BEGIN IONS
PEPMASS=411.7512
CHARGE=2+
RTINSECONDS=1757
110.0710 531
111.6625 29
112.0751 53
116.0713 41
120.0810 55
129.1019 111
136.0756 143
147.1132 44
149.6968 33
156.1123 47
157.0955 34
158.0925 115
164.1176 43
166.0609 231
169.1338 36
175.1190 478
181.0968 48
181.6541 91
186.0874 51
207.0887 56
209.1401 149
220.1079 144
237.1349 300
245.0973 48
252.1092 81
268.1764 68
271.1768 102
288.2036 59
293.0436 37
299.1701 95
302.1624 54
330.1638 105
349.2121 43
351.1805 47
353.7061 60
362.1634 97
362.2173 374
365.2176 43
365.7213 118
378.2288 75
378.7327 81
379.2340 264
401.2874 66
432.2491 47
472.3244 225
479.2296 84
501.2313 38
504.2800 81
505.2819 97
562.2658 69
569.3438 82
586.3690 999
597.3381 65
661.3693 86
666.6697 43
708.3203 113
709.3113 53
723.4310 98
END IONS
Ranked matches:
#1 VHNAIIR 0.99
Calculated monoisotopic mass: 821.4872 Da; Precursor mass error: +0.8 ppm; Explained intensity: 56%; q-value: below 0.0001; Protein: Conserved protein (Rv1769, O06802); Location: 223-229; Measured neutral mass: 821.488 Da
What each peak is: [(110.0710, "Imm-H"), (158.0925, "y1-NH3"), (175.1190, "y1"), (186.0874, "internal-NA"), (209.1401, "a2"), (237.1349, "b2"), (252.1092, "internal-HN"), (271.1768, "y2-NH3"), (288.2036, "y2"), (299.1701, "internal-NAI"), (351.1805, "b3"), (353.7061, "y6-NH3^2"), (362.2173, "y6^2"), (401.2874, "y3"), (472.3244, "y4"), (569.3438, "y5-NH3"), (586.3690, "y5"), (723.4310, "y6")]

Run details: Source organism: Mycobacterium tuberculosis H37Rv. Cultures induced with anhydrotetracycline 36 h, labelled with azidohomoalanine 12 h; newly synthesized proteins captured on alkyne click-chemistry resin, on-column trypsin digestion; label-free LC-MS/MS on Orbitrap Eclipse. Proteins were cut into peptides with trypsin. The mass spectrometer was Orbitrap Eclipse.